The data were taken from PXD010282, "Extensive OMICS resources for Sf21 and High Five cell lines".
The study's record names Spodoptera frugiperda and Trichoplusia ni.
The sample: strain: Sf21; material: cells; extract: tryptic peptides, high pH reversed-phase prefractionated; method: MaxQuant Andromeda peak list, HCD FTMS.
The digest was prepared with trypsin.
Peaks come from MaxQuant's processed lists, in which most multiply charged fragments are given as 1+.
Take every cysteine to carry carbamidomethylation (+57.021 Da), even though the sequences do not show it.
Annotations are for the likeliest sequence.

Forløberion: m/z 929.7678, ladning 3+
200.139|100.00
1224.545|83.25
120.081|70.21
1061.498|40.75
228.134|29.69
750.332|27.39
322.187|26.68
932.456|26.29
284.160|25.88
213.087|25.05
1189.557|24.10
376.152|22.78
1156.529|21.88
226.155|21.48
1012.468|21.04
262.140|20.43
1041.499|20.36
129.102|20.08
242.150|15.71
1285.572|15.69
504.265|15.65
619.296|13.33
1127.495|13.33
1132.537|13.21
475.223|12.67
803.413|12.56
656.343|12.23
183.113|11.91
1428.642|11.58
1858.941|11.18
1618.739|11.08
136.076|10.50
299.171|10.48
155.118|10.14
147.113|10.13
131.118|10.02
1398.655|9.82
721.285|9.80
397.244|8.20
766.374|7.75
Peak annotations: 147.113 (y1 +K), 262.140 (y2 +D), 504.265 (y4 +EI), 619.296 (y5 +D), 750.332 (y6 +M), 1012.468 (y8 +YV), 1127.495 (y9 +D), 1224.545 (y10 +P), 1428.642 (y12 +GF), 228.134 (b2 +NI), 129.102 (y1-H2O), 1398.655 (b13-H2O), 200.139 (a2), 213.087 (PD internal), 226.155 (PK internal), 376.152 (PDY internal), 656.343 (PKPTMT internal), 721.285 (PDYVMD internal), 120.081 (Imm-F), 136.076 (Imm-Y)
Plausible peptides: {"NIPKPTMTFEEAGFPDYVMDEIDK": 0.90}
PTMs: none
Formula: C125H187N27O41S2
Monoisotopic mass: 2786.2819 Da
Precursor mass error: -0.1 ppm
Matched intensity: 62%
Cleavages seen: 10 of 23
Protein match: RNA helicase (LOC118273073, A0A9R0D9X5)
Location: 102-125
Residues the ladder does not order: N1-I2, P3-A12, G13-F14, Y17-V18, E21-I22